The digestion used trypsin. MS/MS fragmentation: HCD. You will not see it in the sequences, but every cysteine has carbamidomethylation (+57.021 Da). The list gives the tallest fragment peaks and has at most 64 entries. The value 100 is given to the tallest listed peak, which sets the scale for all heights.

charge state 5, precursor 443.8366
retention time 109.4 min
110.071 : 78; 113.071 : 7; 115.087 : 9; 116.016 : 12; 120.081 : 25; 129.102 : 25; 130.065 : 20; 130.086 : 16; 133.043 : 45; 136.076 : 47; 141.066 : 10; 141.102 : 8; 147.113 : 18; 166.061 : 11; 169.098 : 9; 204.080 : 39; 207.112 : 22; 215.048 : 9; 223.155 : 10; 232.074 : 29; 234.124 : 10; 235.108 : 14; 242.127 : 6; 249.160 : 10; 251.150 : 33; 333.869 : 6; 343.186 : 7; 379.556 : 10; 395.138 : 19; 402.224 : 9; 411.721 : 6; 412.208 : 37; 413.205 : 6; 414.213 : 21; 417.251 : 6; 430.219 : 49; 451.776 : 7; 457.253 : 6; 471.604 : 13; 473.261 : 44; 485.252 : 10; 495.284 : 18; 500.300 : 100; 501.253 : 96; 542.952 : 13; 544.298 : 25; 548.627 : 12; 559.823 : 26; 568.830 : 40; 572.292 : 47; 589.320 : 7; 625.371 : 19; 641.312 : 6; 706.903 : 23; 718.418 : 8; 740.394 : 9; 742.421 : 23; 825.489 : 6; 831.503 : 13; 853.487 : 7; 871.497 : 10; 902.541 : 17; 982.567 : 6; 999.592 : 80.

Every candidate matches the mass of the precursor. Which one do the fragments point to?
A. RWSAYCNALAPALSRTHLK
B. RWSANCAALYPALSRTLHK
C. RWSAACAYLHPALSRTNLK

Candidate C: RWSAACAYLHPALSRTNLK. The counts of b and y ions that match are 4 for A, 4 for B and 21 for C.

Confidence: very strong
Fragment ions:
m/z 147.113: y1
m/z 718.418: y6
m/z 831.503: y7
m/z 902.541: y8
m/z 451.776: y8^2
m/z 999.592: y9
m/z 500.300: y9^2
m/z 333.869: y9^3
m/z 568.830: y10^2
m/z 379.556: y10^3
m/z 625.371: y11^2
m/z 417.251: y11^3
m/z 706.903: y12^2
m/z 471.604: y12^3
m/z 742.421: y13^2
m/z 495.284: y13^3
m/z 548.627: y14^3
m/z 343.186: b2
m/z 430.219: b3
m/z 501.253: b4
m/z 572.292: b5
m/z 129.102: y1-18
m/z 130.086: y1-17
m/z 982.567: y9-17
m/z 559.823: y10-18^2
m/z 412.208: b3-18
m/z 242.127: b4-18^2
m/z 402.224: a3
m/z 473.261: a4
m/z 544.298: a5
m/z 141.102: int PA-28
m/z 169.098: int PA
m/z 204.080: int AC-28
m/z 207.112: int AY-28
m/z 223.155: int LH-28
m/z 232.074: int AC
m/z 235.108: int AY
m/z 251.150: int LH
m/z 395.138: int CAY
m/z 414.213: int YLH
m/z 485.252: int AYLH
m/z 110.071: immonium H
m/z 133.043: immonium C(cam)
m/z 136.076: immonium Y